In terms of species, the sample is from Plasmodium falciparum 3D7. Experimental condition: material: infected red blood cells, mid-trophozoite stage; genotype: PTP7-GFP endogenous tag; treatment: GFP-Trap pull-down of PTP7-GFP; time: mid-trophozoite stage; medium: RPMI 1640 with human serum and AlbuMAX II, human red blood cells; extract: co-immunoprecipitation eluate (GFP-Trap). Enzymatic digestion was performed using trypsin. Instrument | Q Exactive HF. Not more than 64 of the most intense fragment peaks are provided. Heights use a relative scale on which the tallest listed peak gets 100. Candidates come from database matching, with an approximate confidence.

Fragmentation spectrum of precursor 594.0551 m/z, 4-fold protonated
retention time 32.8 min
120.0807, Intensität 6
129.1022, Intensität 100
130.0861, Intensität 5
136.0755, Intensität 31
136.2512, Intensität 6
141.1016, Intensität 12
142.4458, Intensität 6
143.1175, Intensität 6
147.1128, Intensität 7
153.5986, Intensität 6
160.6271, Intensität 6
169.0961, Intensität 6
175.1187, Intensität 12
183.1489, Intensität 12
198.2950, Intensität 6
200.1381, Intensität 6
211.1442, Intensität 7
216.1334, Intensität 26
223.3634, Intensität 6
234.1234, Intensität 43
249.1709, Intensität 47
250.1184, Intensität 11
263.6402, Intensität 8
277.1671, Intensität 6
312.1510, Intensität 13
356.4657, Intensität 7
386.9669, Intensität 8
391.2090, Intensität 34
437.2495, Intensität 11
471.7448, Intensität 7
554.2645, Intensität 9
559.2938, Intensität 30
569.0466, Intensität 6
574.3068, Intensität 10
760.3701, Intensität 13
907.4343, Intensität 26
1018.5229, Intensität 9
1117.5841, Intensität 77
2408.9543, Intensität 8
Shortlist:
- [Delta:H(2)C(2)]-IHNYSAVETSKPLFGEHYVR (tentative)
Measured neutral mass: 2372.191 Da
Ion assignments: y9 (1117.5841); a2 (249.1709); b3 (391.2090); immonium Y (136.0755); y9^2+ (559.2938); y7 (907.4343); int(SK) (216.1334); y6 (760.3701); b5-H2O^2+ (312.1510); y1 (175.1187); int(PL-CO) (183.1489); y3 (437.2495); y4 (574.3068); b4 (554.2645); int(PL) (211.1442); b2 (277.1671); immonium F (120.0807)